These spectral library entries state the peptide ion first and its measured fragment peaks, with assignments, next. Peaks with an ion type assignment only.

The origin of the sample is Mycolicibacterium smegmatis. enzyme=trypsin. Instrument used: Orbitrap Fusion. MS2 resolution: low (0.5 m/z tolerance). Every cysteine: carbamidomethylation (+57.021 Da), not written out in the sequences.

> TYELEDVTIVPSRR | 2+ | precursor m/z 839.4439
136.07	238 <imm(Y)>,
157.10	156 <y1-H2O>,
175.17	572 <y1>,
237.10	530 <a2>,
265.18	207 <b2>,
314.25	140 <y2-NH3>,
376.17	464 <b3-H2O>,
394.18	183 <b3>,
464.45	1000 <y8²⁺>,
498.30	332 <y4-NH3>,
507.34	167 <b4>,
515.21	215 <y4>,
597.42	137 <y5-NH3>,
643.02	324 <y11²⁺>,
710.36	136 <y6-NH3>,
751.46	169 <b6>,
789.07	169 <y13²⁺>,
828.52	156 <y7>,
830.61	443 <precursor-H2O²⁺>,
1025.54	141 <y9-NH3>,
1042.60	495 <y9>
Conf.: very strong

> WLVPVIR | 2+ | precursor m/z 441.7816
158.09	150 <y1-NH3>,
175.12	704 <y1>,
242.91	218 <y4²⁺>,
272.17	830 <a2>,
300.17	242 <b2>,
387.29	58 <y3>,
467.32	134 <y4-NH3>,
484.30	1000 <y4>,
485.30	185 <y4 M+1>,
566.33	70 <y5-NH3>,
583.44	643 <y5>,
584.36	124 <y5 M+1>,
696.49	473 <y6>,
697.49	105 <y6 M+1>
Conf.: very strong

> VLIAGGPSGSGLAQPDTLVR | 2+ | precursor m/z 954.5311
175.11	1000 <y1>,
185.16	329 <a2>,
213.20	630 <b2>,
298.22	202 <a3>,
326.21	386 <b3>,
387.25	171 <y3>,
535.31	182 <y10²⁺>,
699.53	279 <y14²⁺>,
700.49	601 <y6>,
701.39	184 <y6 M+1>,
828.52	165 <y7>,
899.57	434 <y8>,
945.72	196 <precursor-H2O²⁺>,
1069.62	209 <y10>,
1213.73	249 <y12>
Conf.: very strong